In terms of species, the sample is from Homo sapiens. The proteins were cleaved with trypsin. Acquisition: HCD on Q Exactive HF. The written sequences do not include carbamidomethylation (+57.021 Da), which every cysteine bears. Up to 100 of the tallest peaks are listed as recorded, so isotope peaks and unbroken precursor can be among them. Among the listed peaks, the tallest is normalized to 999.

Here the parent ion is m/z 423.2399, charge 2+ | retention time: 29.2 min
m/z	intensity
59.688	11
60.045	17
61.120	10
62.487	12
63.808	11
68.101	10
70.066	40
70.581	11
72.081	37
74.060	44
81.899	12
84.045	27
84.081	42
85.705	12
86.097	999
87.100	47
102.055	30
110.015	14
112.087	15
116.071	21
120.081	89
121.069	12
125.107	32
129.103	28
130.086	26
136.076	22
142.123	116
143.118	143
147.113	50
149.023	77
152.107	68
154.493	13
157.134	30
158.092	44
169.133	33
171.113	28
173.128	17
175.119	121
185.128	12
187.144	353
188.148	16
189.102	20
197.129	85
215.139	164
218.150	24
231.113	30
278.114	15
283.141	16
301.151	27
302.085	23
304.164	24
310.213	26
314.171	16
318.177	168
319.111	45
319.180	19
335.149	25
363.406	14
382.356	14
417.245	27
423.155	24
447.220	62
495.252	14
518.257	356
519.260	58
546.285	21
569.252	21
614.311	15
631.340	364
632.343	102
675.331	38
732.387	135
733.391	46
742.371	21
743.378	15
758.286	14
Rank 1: LTIAEE[Methyl]R - 0.90
Elemental formula: C36H64N10O13; Precursor error: -0.2 ppm; Backbone bonds with an ion: 6 of 6; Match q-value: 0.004; Order taken from the database: none
Fragment ions:
ion	m/z
y1	175.119
y2	318.177
y3	447.220
y4	518.257
y5	631.340
y6	732.387
b2	215.139
y1-NH3	158.092
y2-NH3	301.151
y5-NH3	614.311
b2-H2O	197.129
b3-H2O	310.213
a2	187.144
int IA-CO	157.134
int IA	185.128
int IAE	314.171
T immonium	74.060
E-H2O immonium	84.045
L/I immonium	86.097
E immonium	102.055
R-NH3 immonium	112.087
L/I immonium M+1	87.100
a2 M+1	188.148
y2 M+1	319.180
y4 M+1	519.260
y5 M+1	632.343
y6 M+1	733.391